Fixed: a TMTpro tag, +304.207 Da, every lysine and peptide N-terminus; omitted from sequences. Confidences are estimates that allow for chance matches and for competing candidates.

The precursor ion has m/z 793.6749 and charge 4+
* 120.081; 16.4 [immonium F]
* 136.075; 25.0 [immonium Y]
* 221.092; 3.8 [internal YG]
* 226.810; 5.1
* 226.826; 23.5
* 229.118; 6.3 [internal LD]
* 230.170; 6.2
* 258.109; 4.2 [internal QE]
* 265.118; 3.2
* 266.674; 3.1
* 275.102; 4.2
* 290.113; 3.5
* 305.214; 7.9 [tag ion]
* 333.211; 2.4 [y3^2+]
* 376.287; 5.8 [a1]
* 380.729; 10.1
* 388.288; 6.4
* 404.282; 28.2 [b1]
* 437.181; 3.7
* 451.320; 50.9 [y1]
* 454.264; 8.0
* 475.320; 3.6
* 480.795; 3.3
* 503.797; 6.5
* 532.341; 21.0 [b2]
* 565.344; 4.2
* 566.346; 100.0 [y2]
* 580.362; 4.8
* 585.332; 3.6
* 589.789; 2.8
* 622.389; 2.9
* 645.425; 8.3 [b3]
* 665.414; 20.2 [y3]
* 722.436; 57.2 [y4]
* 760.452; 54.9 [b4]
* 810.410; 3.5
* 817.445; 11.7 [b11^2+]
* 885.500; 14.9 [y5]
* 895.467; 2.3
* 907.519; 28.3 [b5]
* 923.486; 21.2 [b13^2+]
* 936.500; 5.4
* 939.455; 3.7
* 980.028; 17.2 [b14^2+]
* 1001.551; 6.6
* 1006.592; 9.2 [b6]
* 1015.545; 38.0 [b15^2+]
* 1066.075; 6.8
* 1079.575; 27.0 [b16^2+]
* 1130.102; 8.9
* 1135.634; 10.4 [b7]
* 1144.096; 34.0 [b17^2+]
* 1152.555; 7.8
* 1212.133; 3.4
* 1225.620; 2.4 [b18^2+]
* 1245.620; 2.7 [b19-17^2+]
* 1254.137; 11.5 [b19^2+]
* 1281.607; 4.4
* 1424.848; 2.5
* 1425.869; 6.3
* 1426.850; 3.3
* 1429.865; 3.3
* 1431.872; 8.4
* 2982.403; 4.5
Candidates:
  VQLDFVEVNERPDLAQEYGVDK: 99%
Modifications: only the fixed ones
Elemental formula: C129[13C]14H225N31[15N]4O45
Calculated mass: 3170.6745 Da
Mass error: -1.3 ppm
Explained intensity: 77%
Bonds covered: 17 of 21
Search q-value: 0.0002
From protein: ABC-type transport system involved in gliding motility (gldG, Q6MP41)
Taxon: Bdellovibrio bacteriovorus
Neutral mass: 3170.670 Da
Stretches of unproven order: V8-R11, P12-D13

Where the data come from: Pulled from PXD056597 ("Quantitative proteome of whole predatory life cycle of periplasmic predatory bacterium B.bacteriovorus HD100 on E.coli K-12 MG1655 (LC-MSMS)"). The sample was prepared from Bdellovibrio bacteriovorus HD100. The sample: strain: HD100 and K-12 MG1655; material: cell pellet; genotype: wild type; medium: Ca/HEPES buffer. The protein sample was treated with trypsin for digestion. Instrument: Orbitrap Fusion Lumos.